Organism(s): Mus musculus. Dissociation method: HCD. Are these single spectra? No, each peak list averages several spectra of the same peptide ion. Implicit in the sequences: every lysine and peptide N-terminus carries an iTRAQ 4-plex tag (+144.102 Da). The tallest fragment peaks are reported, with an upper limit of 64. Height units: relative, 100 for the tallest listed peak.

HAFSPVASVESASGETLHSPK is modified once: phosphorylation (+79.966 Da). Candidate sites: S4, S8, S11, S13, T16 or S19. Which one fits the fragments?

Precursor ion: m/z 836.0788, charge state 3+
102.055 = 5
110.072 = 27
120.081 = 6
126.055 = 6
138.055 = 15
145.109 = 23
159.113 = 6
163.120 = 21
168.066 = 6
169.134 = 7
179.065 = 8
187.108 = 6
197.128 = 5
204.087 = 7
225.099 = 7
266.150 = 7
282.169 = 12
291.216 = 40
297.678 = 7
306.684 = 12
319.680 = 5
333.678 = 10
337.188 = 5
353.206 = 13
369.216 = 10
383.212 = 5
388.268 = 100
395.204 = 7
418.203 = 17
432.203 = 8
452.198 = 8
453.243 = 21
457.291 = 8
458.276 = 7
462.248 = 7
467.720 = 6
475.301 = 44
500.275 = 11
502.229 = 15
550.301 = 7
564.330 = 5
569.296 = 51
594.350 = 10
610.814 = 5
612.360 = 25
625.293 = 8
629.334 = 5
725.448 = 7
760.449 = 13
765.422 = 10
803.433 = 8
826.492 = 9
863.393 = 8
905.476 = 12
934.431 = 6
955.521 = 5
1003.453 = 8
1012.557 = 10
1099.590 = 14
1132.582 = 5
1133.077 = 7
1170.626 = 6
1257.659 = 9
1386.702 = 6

The site of modification is S4; the peptide is HAFS(ph)PVASVESASGETLHSPK. The ions b6(2+) at 432.203, b6 at 863.393 and b7 at 934.431 fit S4 and not S8. b6(2+) at 432.203, b10(2+) at 625.293 and y11 at 1257.659: consistent with S4, not with S11. With the modification on S4 there is a fit to b10(2+) at 625.293, y9 at 1099.590 and y11 at 1257.659; with it on S13 there is not.

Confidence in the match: high, 99%
Identified fragments: 102.055 imm E, 110.072 imm H, 120.081 imm F, 145.109 tag ion, 159.113 SV-CO internal, 169.134 PV-CO internal, 187.108 SV internal, 197.128 PV internal, 225.099 HS internal, 282.169 b1, 291.216 y1, 297.678 y4-H2O(2+), 306.684 y4(2+), 333.678 b5-H3PO4(2+), 353.206 b2, 383.212 b6-H3PO4(2+), 388.268 y2, 432.203 b6(2+), 457.291 y3-H2O, 458.276 y3-NH3, 462.248 b8-H3PO4(2+), 467.720 b7(2+), 475.301 y3, 500.275 b3, 502.229 b8-H2O(2+), 550.301 y9(2+), 569.296 b4-H3PO4, 594.350 y4-H2O, 612.360 y4, 625.293 b10(2+), 629.334 y11(2+), 725.448 y5, 765.422 b6-H3PO4, 826.492 y6, 863.393 b6, 934.431 b7, 1003.453 b8-H2O, 1012.557 y8, 1099.590 y9, 1170.626 y10, 1257.659 y11, 1386.702 y12